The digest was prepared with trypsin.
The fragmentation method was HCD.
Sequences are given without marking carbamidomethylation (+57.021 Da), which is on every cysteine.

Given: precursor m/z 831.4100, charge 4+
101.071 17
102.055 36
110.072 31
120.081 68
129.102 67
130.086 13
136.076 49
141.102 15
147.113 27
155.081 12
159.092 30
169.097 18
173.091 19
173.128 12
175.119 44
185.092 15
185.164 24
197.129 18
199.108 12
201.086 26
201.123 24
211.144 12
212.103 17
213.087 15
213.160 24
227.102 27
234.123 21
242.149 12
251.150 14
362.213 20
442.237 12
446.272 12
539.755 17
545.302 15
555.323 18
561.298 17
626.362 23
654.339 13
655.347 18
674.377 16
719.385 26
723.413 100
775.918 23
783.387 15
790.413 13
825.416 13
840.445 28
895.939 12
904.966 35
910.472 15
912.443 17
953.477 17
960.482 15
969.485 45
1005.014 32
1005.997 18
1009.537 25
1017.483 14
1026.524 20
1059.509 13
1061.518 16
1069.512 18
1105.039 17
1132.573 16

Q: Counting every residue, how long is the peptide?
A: 29 residues.

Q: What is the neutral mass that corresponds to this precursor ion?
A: From (m/z − 1.00728) × 4 we get 3321.611 Da.

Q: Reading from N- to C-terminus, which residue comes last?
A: R, arginine.

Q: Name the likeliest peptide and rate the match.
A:
- [-17.0265]-QAKTELEETTAEAEEEIQALTAHRDEIQR [high, 99%]

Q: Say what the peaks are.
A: imm. Q 101.071, imm. E 102.055, imm. H 110.072, a(2) 155.081, y(1) 175.119, y(4) 545.302, b(6) 654.339, y(11)^2 655.347, y(12)^2 719.385, y(13)^2 775.918, b(7) 783.387, y(14)^2 840.445, y(15)^2 904.966, b(8) 912.443, y(7) 953.477, y(16)-18^2 960.482, y(16)^2 969.485, y(17)^2 1005.014, y(18)^2 1069.512, y(19)^2 1105.039

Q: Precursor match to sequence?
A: Using the theoretical m/z of 831.4063, one obtains an error of +4.5 ppm.

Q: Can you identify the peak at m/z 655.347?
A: m/z 655.347 = y(11)^2; the last 11 residues (ALTAHRDEIQR), charge 2+.

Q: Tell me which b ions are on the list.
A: b6, b7 and b8.

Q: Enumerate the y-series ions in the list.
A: y1, y4, y7, y11, y12, y13, y14, y15, y16, y17, y18 and y19.